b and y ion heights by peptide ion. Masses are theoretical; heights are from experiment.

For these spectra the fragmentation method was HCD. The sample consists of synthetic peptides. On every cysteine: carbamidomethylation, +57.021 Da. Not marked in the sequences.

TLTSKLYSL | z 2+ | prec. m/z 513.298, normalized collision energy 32
132.1019	27 y1;
215.1390	64 b2;
219.1339	34 y2;
316.1867	7 b3;
382.1973	3 y3;
495.2813	6 y4;
531.3137	4 b5;
623.3763	19 y5;
644.3978	5 b6;
710.4083	25 y6;
807.4611	6 b7;
811.4560	100 y7;
894.4931	6 b8;
924.5400	3 y8

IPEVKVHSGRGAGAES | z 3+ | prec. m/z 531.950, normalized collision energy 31
106.0499	17 y1;
211.1441	5 b2;
464.7152	3 y10++;
578.2969	6 y12++;
627.8311	22 y13++;
680.3782	6 b14++;
692.3524	28 y14++;
704.3322	3 y8;
740.8788	100 y15++;
744.8995	11 b15++;
791.3642	9 y9;
928.4232	11 y10;
1027.4916	5 y11

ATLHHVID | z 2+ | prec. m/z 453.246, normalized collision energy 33
134.0448	8 y1;
173.0921	16 b2;
247.1288	30 y2;
280.6506	8 b5++;
310.6612	1 y5++;
330.1848	15 b6++;
346.1973	2 y3;
367.2032	3 y6++;
386.7269	2 b7++;
417.7271	3 y7++;
423.2350	26 b4;
483.2562	17 y4;
560.2939	100 b5;
620.3151	14 y5;
659.3624	51 b6;
733.3992	5 y6;
834.4468	2 y7

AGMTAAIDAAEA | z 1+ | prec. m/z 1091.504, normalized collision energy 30
260.1064	9 b3;
361.1540	22 b4;
432.1911	62 b5;
503.2282	100 b6;
616.3123	25 b7;
731.3570	16 y8;
802.3763	27 b9;
873.4135	15 b10

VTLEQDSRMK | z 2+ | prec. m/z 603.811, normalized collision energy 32
147.1128	24 y1;
201.1234	49 b2;
278.1533	6 y2;
314.2074	3 b3;
382.6896	8 y6++;
434.2544	4 y3;
443.2500	7 b4;
447.2109	19 y7++;
465.2380	2 b8++;
503.7529	81 y8++;
521.2864	50 y4;
554.2768	92 y9++;
571.3086	12 b5;
636.3134	40 y5;
686.3356	2 b6;
764.3719	77 y6;
893.4146	100 y7;
929.4687	7 b8;
1006.4986	72 y8;
1060.5092	3 b9;
1107.5463	20 y9

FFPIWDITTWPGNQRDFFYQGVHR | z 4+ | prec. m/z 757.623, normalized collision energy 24
175.1190	5 y1;
295.1441	28 b2;
392.1969	5 b3;
468.2677	8 y4;
505.2809	3 b4;
574.2816	35 y14+++;
596.3263	5 y5;
636.3080	11 y15+++;
691.3602	3 b5;
703.6732	5 y17+++;
726.8602	2 y11++;
741.3679	5 y18+++;
759.3896	3 y6;
779.7101	5 y19+++;
806.3872	2 b6;
812.3924	9 y13++;
841.7366	18 y20+++;
860.9188	100 y14++;
879.4313	3 y21+++;
906.4581	3 y7;
911.7822	62 y22+++;
919.4713	3 b7;
953.9584	17 y15++;
987.9785	3 b16++;
1004.4822	12 y16++;
1020.5189	2 b8;
1055.0061	12 y17++;
1111.5481	5 y18++;
1169.0616	3 y19++;
1262.1013	8 y20++

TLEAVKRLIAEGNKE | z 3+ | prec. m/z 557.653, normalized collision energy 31
148.0604	29 y1;
215.1390	35 b2;
276.1554	10 y2;
344.1816	8 b3;
390.1983	2 y3;
399.7452	2 b7++;
415.2187	3 b4;
447.2198	4 y4;
456.2873	3 b8++;
512.8293	4 b9++;
515.2880	4 y9++;
576.2624	2 y5;
579.3355	11 y10++;
612.8691	2 b11++;
628.8697	13 y11++;
641.3799	2 b12++;
647.2995	7 y6;
664.3882	41 y12++;
698.4014	9 b13++;
728.9095	100 y13++;
762.4489	7 b14++;
785.4516	7 y14++

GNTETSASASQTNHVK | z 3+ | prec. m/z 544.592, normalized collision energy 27
147.1128	7 y1;
172.0717	28 b2;
246.1812	6 y2;
273.1194	11 b3;
363.6983	2 y6++;
383.2401	2 y3;
402.1619	2 b4;
407.2143	11 y7++;
442.7329	5 y8++;
486.2489	12 y9++;
497.2831	5 y4;
521.7675	17 y10++;
565.2834	31 y11++;
598.3307	14 y5;
615.8073	100 y12++;
680.3286	43 y13++;
726.3893	10 y6;
730.8524	60 y14++;
813.4213	19 y7;
884.4584	9 y8;
971.4905	14 y9;
1042.5276	5 y10;
1129.5596	3 y11;
1230.6073	2 y12

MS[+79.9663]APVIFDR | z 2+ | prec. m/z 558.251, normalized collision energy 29
175.1190	12 y1;
290.1459	3 y2;
299.0461	5 b2;
370.0832	2 b3;
373.7134	56 y6++;
409.2320	3 y7++;
437.2143	20 y3;
550.2984	30 y4;
649.3668	17 y5;
746.4196	100 y6;
817.4567	13 y7;
984.4550	5 y8

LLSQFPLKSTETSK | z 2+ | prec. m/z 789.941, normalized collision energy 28
147.1128	9 y1;
227.1754	22 b2;
234.1448	9 y2;
314.2074	4 b3;
335.1925	9 y3;
442.2660	9 b4;
495.7769	4 y9++;
569.3112	9 y10++;
633.3405	9 y11++;
652.3148	13 y6;
676.8564	78 y12++;
733.3985	17 y13++;
780.4098	13 y7;
990.5466	100 y9;
1137.6150	30 y10;
1244.6885	4 b11;
1352.7056	22 y12

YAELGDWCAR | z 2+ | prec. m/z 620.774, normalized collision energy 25
175.1190	4 y1;
235.1077	51 b2;
246.1561	6 y2;
364.1503	58 b3;
382.6609	2 y6++;
406.1867	10 y3;
439.2029	4 y7++;
477.2344	13 b4;
503.7242	8 y8++;
534.2559	2 b5;
539.2427	3 y9++;
592.2661	22 y4;
649.2828	2 b6;
707.2930	16 y5;
764.3145	100 y6;
877.3985	48 y7;
1006.4411	46 y8;
1077.4781	14 y9

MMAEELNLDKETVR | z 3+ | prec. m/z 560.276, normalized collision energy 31
175.1190	7 y1;
263.0883	14 b2;
274.1874	1 y2;
334.1254	4 b3;
375.2350	6 y3;
487.7669	6 y8++;
504.2776	8 y4;
544.3090	12 y9++;
608.8303	17 y10++;
632.3726	11 y5;
673.3515	25 y11++;
708.8701	100 y12++;
747.3995	13 y6;
774.3903	48 y13++;
860.4836	11 y7;
974.5266	20 y8;
1087.6106	7 y9;
1216.6532	4 y10

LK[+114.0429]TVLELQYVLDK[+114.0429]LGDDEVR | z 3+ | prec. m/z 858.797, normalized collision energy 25
175.1190	12 y1;
274.1874	13 y2;
356.2292	50 b2;
399.7396	2 b6++;
403.2299	8 y3;
456.2816	6 b7++;
457.2769	17 b3;
518.2569	18 y4;
520.3110	15 b8++;
523.2673	23 y8++;
556.3453	15 b4;
580.7808	15 y9++;
601.8426	32 b9++;
633.2839	18 y5;
637.3228	29 y10++;
651.3768	18 b10++;
669.4294	16 b5;
686.8570	14 y11++;
690.3053	100 y6;
707.9188	4 b11++;
765.4323	3 b12++;
768.3887	15 y12++;
798.4720	25 b6;
803.3893	53 y7;
832.4179	9 y13++;
886.5013	23 b13++;
888.9600	15 y14++;
911.5560	18 b7;
943.0433	30 b14++;
953.4813	15 y15++;
971.5540	5 b15++;
1010.0233	24 y16++;
1029.0675	9 b16++;
1039.6146	30 b8;
1045.5272	19 y8;
1059.5575	18 y17++;
1086.5809	4 b17++;
1110.0813	84 y18++;
1151.1023	6 b18++;
1160.5542	38 y9;
1200.6365	7 b19++;
1202.6780	17 b9;
1231.1503	2 y19++;
1273.6383	42 y10;
1301.7463	21 b10;
1372.7067	14 y11;
1414.8304	10 b11;
1529.8574	8 b12;
1535.7700	9 y12;
1663.8286	2 y13